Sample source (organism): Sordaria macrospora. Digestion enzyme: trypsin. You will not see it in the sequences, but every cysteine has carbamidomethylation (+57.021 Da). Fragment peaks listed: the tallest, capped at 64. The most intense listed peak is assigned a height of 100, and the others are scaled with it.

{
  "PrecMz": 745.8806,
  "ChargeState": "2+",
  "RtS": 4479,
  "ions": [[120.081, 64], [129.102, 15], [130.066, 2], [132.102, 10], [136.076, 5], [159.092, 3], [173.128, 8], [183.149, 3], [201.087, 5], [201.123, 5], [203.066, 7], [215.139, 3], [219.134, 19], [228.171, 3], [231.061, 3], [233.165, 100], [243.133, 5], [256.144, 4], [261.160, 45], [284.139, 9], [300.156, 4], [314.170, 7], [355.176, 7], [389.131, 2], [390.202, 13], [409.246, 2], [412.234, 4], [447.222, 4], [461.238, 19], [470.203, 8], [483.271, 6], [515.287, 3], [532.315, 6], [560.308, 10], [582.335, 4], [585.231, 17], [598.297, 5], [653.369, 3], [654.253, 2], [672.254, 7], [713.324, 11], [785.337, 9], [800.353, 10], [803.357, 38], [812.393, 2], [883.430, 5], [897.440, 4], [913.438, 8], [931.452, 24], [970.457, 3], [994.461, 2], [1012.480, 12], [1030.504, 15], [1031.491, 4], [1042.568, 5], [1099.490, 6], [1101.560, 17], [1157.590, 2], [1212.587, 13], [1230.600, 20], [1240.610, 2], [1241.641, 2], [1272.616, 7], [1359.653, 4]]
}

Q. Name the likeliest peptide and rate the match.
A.
  FLEAVKPWADDSI | secure, 99%

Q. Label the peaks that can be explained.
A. 132.102 -> y1, 219.134 -> y2, 803.357 -> y7, 931.452 -> y8, 1101.560 -> y10, 1230.600 -> y11, 261.160 -> b2, 390.202 -> b3, 461.238 -> b4, 560.308 -> b5, 1042.568 -> b9, 1157.590 -> b10, 1272.616 -> b11, 1359.653 -> b12, 201.123 -> y2-H2O, 913.438 -> y8-H2O, 1212.587 -> y11-H2O, 233.165 -> a2, 532.315 -> a5, 201.087 -> int EA, 203.066 -> int DS, 215.139 -> int LE-CO, 228.171 -> int VK, 231.061 -> int DD, 243.133 -> int LE, 256.144 -> int PW-CO, 284.139 -> int PW, 300.156 -> int EAV, 314.170 -> int LEA, 355.176 -> int PWA, 389.131 -> int ADDS, 412.234 -> int KPW, 470.203 -> int PWAD, 483.271 -> int KPWA, 585.231 -> int PWADD, 120.081 -> imm(F), 159.092 -> imm(W)

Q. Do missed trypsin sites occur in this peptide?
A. None.